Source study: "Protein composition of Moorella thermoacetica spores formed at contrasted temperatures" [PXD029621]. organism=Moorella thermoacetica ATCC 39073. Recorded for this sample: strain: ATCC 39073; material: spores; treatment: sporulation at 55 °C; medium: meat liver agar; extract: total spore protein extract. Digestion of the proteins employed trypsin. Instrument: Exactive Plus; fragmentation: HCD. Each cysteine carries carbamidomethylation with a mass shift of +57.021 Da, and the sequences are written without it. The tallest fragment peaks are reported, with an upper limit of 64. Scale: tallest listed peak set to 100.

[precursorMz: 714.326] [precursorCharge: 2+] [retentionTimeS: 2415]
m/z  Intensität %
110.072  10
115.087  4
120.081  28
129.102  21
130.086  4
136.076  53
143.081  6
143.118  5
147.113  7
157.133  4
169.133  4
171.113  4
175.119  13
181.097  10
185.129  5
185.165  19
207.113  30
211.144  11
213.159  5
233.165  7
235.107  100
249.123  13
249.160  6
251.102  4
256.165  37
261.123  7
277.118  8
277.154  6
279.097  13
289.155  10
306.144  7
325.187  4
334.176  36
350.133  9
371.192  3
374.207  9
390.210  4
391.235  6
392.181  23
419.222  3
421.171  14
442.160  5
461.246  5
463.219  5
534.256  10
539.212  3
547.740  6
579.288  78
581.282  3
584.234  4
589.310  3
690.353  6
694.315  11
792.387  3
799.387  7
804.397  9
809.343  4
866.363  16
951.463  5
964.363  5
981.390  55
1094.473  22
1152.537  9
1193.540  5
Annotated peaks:
- y1, 175.119
- y5, 579.288
- y6, 694.315
- y7, 809.343
- y8, 866.363
- y9, 981.390
- y10, 1094.473
- y10++, 547.740
- y11, 1193.540
- b2, 235.107
- b3, 334.176
- y9-NH3, 964.363
- a2, 207.113
- AV-CO internal, 143.118
- AV internal, 171.113
- VI-CO internal, 185.165
- VI internal, 213.159
- PY internal, 261.123
- immonium Y, 136.076
Candidate peptides: {"YAVIN(deam)GDDPYGSR": 0.99}
Theoretical neutral mass: 1426.6365 Da | Share of listed intensity explained: 56% | Bonds covered: 8 of 12 | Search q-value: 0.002 | Neutral mass: 1426.637 Da